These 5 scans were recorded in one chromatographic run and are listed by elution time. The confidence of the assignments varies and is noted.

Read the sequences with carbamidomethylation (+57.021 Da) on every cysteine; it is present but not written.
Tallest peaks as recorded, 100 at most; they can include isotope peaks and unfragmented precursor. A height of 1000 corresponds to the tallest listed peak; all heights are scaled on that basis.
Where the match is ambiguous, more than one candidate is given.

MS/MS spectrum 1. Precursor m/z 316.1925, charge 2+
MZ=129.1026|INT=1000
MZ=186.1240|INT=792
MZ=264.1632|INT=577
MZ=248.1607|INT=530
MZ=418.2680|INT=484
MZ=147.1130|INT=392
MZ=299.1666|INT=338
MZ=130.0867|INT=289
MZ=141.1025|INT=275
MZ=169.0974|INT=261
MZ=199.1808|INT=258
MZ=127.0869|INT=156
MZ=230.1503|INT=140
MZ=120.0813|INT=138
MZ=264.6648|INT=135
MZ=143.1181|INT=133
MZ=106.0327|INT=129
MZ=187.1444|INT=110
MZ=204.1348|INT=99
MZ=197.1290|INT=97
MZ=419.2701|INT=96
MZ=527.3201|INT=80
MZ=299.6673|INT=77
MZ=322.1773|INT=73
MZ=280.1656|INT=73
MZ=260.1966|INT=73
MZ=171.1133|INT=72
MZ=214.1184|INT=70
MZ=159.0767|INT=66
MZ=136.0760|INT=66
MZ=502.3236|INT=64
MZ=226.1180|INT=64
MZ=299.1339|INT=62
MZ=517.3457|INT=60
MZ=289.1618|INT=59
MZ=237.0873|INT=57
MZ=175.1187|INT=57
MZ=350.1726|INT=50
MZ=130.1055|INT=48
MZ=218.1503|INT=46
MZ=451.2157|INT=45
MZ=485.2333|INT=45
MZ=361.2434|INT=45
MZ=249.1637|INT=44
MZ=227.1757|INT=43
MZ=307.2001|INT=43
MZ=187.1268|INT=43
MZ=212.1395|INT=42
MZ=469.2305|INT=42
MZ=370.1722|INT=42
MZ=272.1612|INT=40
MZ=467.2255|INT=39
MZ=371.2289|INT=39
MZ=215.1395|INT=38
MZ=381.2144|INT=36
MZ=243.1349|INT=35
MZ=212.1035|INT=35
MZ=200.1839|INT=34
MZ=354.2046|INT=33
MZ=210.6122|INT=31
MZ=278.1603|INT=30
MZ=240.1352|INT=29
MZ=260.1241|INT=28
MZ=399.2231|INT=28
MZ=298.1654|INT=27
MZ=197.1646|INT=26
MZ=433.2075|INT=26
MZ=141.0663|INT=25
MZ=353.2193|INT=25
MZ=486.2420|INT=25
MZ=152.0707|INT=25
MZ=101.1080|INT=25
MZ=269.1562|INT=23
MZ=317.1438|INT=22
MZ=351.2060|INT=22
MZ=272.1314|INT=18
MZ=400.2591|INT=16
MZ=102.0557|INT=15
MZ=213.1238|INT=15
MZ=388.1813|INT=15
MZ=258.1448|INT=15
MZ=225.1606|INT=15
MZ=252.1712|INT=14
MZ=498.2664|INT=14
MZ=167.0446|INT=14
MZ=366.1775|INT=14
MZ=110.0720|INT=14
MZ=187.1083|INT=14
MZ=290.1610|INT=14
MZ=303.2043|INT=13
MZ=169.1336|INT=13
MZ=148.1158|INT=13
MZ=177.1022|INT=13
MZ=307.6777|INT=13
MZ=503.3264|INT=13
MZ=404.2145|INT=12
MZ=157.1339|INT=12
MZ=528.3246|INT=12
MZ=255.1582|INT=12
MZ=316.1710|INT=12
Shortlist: not identified

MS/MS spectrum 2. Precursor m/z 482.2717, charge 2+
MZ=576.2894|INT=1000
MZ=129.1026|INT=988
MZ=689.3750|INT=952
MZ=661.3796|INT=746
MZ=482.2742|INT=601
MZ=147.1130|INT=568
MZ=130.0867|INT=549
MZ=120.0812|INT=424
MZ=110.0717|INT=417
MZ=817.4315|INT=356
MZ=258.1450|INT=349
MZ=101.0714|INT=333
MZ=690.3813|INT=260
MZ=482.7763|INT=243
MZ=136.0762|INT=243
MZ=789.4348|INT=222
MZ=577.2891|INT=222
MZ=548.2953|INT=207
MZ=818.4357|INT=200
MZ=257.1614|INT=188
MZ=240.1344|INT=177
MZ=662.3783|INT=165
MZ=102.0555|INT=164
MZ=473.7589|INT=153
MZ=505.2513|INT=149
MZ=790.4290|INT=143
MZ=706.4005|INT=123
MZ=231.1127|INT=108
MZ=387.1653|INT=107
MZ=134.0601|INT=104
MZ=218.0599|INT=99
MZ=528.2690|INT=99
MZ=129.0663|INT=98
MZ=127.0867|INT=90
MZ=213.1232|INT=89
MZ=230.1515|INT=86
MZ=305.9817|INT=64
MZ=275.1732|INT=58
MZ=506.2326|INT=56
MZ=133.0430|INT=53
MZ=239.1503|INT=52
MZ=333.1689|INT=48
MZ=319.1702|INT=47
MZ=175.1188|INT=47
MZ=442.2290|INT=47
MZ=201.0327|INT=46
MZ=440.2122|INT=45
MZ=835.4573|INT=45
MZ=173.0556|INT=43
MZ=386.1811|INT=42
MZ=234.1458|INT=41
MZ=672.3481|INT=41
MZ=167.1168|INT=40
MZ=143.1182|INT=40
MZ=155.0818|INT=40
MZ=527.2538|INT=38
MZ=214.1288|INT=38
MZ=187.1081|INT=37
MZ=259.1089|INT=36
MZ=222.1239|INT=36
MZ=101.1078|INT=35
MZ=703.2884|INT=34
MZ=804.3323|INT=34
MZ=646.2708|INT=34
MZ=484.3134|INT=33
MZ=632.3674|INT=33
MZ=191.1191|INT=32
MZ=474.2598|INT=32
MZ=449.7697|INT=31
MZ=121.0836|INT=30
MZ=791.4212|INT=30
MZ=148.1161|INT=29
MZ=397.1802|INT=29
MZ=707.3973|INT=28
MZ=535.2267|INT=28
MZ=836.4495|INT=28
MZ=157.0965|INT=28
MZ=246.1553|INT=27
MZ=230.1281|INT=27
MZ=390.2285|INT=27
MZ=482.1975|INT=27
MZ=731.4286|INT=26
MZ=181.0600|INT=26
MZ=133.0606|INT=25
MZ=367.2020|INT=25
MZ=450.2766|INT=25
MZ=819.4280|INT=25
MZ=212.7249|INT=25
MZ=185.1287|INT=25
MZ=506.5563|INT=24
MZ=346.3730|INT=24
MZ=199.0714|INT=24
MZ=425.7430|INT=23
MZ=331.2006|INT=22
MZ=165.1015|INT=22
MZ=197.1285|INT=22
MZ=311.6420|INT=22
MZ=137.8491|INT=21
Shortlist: unidentified

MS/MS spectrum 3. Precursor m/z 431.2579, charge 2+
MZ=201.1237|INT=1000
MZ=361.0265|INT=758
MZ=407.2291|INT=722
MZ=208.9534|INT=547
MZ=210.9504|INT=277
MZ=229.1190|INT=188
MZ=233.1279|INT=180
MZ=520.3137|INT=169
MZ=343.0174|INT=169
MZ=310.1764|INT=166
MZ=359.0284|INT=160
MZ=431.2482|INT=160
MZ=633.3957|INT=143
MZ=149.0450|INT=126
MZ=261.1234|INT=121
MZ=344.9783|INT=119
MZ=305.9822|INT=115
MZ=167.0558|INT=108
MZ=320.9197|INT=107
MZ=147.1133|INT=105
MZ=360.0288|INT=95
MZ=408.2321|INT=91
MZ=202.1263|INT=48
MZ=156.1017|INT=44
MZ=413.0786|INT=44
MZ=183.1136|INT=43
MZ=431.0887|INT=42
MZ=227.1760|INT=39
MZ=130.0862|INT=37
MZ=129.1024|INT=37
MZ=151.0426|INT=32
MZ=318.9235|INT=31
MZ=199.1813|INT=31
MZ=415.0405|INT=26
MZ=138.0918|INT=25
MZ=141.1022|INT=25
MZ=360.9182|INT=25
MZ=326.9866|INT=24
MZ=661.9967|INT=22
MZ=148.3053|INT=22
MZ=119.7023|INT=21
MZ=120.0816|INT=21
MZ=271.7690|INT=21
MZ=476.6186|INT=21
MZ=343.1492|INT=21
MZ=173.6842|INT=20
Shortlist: {"DLLLPYK": "85%", "something unlisted": "15%"}
Modified residues: none
Chemical formula: C42H68N8O11
Monoisotopic mass: 860.5008 Da
Bond coverage: 5 of 6
Labelled peaks:
y1-H2O+: 129.10
y1-NH3+: 130.09
y1+: 147.11
int(LL-CO): 199.18
a2+: 201.12
a2+ iso1: 202.13
int(LL): 227.18
b2+: 229.12
int(PY-CO): 233.13
int(PY): 261.12
y2+: 310.18
y3+: 407.23
y3+ iso1: 408.23
y4+: 520.31
y5+: 633.40

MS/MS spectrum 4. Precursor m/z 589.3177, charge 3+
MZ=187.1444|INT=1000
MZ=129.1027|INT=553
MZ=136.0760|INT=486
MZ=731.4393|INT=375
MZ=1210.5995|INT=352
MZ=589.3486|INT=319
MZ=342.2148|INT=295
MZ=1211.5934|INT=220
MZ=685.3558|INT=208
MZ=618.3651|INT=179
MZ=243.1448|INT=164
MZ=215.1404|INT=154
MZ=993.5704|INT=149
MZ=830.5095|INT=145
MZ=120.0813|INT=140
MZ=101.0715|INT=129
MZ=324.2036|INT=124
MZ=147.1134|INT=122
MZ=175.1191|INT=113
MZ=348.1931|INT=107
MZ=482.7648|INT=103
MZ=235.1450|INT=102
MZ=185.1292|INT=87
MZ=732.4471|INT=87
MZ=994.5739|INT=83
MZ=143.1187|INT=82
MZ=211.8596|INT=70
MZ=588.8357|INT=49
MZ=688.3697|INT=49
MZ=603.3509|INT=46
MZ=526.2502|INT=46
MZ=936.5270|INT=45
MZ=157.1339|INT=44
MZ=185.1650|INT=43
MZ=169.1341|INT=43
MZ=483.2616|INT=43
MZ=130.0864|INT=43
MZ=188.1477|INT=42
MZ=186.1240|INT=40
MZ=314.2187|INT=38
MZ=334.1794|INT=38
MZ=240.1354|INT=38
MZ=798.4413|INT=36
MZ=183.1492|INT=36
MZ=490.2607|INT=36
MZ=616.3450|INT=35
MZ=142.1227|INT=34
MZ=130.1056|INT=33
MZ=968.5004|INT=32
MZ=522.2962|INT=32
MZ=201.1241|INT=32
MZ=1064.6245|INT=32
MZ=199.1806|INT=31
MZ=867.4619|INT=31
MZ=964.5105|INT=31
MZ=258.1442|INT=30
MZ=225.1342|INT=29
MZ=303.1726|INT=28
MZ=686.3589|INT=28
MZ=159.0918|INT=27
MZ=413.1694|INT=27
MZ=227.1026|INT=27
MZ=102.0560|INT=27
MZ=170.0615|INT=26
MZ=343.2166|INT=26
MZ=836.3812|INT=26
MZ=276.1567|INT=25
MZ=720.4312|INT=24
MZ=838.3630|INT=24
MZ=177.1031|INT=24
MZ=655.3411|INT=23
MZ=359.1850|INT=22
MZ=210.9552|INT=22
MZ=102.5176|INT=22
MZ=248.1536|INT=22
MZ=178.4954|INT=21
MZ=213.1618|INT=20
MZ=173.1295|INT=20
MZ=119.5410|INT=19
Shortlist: {"TLGGKVPDEAIYFVEK": "95%"}
Modified residues: none
Chemical formula: C82H128N18O25
Monoisotopic mass: 1764.9298 Da
Bond coverage: 8 of 15
Labelled peaks:
E immonium: 102.06
F immonium: 120.08
y1-H2O+: 129.10
y1-NH3+: 130.09
y1-H2O+ iso1: 130.11
Y immonium: 136.08
y1+: 147.11
int(AI-CO): 157.13
int(AI): 185.13
int(GK): 186.12
a2+: 187.14
a2+ iso1: 188.15
b2+: 215.14
int(GGK): 243.14
y2-H2O+: 258.14
y2+: 276.16
y5-H2O++: 334.18
int(GGKV): 342.21
int(GGKV) iso1: 343.22
int(AIY): 348.19
int(PDEA): 413.17
y4+: 522.30
int(PDEAI): 526.25
y11++: 655.34
y5+: 685.36
y5+ iso1: 686.36
y6+: 798.44
b10+: 968.50
y10+: 1210.60
y10+ iso1: 1211.59

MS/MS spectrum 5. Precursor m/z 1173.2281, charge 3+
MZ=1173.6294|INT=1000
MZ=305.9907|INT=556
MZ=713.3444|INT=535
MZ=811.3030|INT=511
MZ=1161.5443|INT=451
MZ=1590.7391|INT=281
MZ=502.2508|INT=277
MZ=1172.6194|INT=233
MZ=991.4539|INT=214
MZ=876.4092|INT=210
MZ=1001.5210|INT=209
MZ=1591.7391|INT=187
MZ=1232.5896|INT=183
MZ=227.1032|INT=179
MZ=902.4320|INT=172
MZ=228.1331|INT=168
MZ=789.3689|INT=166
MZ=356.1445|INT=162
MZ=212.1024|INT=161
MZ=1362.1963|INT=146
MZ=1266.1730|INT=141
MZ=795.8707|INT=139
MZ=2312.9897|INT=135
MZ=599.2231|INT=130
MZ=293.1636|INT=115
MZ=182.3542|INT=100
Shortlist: unknown

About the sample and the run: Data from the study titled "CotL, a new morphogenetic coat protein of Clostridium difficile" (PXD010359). Sample from Clostridioides difficile 630. The sample: strain: 630; material: spores; extract: total spore proteins, urea 8 M. Protein digestion was performed with trypsin. The mass spectrometer used was Q Exactive HF, with HCD as the fragmentation method.